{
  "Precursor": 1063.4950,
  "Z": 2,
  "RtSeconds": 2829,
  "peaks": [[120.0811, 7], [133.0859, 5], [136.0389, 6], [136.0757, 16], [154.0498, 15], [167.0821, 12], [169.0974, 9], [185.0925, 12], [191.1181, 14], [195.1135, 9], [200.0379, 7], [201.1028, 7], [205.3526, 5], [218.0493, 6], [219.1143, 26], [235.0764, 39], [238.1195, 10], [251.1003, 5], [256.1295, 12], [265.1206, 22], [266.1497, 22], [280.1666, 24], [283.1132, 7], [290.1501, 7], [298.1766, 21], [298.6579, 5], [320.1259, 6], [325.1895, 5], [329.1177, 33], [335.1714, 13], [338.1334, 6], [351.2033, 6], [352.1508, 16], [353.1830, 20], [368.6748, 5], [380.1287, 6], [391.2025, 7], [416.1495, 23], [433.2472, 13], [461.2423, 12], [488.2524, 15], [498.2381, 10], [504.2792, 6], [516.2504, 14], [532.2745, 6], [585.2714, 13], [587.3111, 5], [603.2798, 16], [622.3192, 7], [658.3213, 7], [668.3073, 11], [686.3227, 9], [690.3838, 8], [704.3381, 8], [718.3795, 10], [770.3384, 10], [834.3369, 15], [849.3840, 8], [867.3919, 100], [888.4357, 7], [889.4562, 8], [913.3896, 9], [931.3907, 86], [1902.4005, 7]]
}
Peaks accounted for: 120.0811 [immonium F]; 136.0757 [immonium Y]; 191.1181 [a2+]; 201.1028 [b2-H2O+]; 219.1143 [b2+]; 238.1195 [internal APS-H2O]; 256.1295 [internal APS]; 265.1206 [y2-CH4SO+]; 266.1497 [internal PPA]; 280.1666 [internal PSL-H2O]; 290.1501 [b3+]; 298.1766 [internal PSL]; 320.1259 [internal SYS-H2O]; 329.1177 [y2+]; 338.1334 [internal SYS]; 352.1508 [y3-CH4SO+]; 353.1830 [internal PPAS]; 416.1495 [y3+]; 461.2423 [internal PSLY]; 516.2504 [internal PPASY]; 603.2798 [internal PPASYS]; 770.3384 [y7-CH4SO+]; 834.3369 [y7+]; 867.3919 [y8-CH4SO+]; 931.3907 [y8+]
Peptide call: AFAPSLYSGLSTPPASYSM[Oxidation]Y
How sure: 0.90
Other contenders: none close
Calculated monoisotopic mass: 2124.9714 Da
Precursor mass error: +1.9 ppm
Matched intensity: 61%
Backbone bonds with an ion: 6 of 19
Source protein: B-cell lymphoma 6 protein (BCL6, P41182)
Taxon: Homo sapiens
Measured neutral mass: 2124.975 Da
Cleavage: one end was not made by the enzyme
Order not shown by the fragments: A1-F2, P4-T12, P14-Y17, M19-Y20

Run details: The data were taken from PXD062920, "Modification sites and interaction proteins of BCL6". This one is from Homo sapiens. Sample conditions: material: BCL6 immunocomplex gel band; extract: BCL6 immunoprecipitation, in-gel trypsin digest; treatment: bait: BCL6. Proteins were proteolysed with trypsin. Which instrument and fragmentation? Orbitrap Fusion Lumos and HCD.